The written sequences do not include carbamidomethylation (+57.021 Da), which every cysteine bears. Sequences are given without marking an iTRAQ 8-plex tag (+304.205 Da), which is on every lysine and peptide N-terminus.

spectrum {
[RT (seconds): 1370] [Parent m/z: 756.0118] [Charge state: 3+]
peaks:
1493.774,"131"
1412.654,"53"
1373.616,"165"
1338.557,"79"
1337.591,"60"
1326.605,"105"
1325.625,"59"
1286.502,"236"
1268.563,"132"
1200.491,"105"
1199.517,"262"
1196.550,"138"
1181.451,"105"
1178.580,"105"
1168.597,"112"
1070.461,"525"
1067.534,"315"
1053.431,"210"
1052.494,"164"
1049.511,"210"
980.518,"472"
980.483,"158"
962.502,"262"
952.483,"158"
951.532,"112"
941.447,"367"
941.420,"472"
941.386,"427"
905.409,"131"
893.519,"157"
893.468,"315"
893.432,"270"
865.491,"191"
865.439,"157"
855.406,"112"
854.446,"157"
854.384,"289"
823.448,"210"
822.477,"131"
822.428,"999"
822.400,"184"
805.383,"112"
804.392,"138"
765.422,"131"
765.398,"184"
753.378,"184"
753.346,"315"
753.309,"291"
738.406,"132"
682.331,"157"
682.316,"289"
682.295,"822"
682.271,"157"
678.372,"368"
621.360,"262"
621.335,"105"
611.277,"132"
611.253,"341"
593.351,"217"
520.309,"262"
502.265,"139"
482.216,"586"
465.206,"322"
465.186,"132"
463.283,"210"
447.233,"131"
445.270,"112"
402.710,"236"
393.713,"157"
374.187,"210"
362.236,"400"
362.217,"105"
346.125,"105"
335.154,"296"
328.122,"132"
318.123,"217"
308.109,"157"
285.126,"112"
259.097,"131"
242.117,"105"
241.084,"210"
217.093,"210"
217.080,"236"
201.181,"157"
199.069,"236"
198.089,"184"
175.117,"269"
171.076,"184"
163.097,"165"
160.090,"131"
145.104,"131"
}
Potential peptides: {"GTGTGSGASSEESTAAEFCR": "99%"}
Molecular formula: C83[13C]7H144N27[15N]O38S
Monoisotopic mass: 2265.0122 Da
Precursor error: +0.6 ppm
Cleavages seen: 19 of 19
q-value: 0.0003
Organism: Felis catus
Stretches of unproven order: none
Peak identities:
175.117 → y1
308.109 → FC internal
318.123 → y2-NH3
335.154 → y2
346.125 → SEE internal
362.236 → b1
445.270 → b2-H2O
463.283 → b2
465.186 → y3-NH3
482.216 → y3
520.309 → b3
611.253 → y4
621.360 → b4
678.372 → b5
682.295 → y5
753.346 → y6
765.398 → b6
822.428 → b7
854.384 → y7
893.468 → b8
941.420 → y8
962.502 → b9-H2O
980.483 → b9
1049.511 → b10-H2O
1053.431 → y9-NH3
1067.534 → b10
1070.461 → y9
1178.580 → b11-H2O
1196.550 → b11
1199.517 → y10
1325.625 → b12
1412.654 → b13

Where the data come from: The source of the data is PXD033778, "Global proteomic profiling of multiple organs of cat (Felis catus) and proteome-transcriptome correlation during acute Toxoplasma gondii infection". Organism(s): Felis catus. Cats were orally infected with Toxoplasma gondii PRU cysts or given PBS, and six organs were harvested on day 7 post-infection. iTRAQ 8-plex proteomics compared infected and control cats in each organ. Sample details: time: 7 days post-infection. The proteins had been digested by trypsin. The instrument was TripleTOF 5600.